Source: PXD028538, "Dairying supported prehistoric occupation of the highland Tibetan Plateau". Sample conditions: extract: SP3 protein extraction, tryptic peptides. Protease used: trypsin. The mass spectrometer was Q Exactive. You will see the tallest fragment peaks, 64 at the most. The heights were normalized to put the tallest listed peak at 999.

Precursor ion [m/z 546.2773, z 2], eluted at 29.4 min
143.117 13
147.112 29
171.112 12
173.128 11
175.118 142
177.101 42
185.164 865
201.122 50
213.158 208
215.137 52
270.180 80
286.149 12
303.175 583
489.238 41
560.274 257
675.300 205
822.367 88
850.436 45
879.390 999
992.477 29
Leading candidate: VIGFDAADQR [0.99]
PTMs: none
Theoretical neutral mass: 1090.5407 Da
Precursor error: -0.6 ppm
Intensity explained: 94%
Cleavages seen: 8 of 9
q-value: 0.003
Observed mass: 1090.540 Da
Order not fixed by the main ion series: A7-D8
Fragment ions: y8 = 879.390, a2 = 185.164, y2 = 303.175, y5 = 560.274, b2 = 213.158, y6 = 675.300, y1 = 175.118, y7 = 822.367, b3 = 270.180, y4 = 489.238, y9 = 992.477, internal IG-28 = 143.117, internal IG = 171.112, y2-17 = 286.149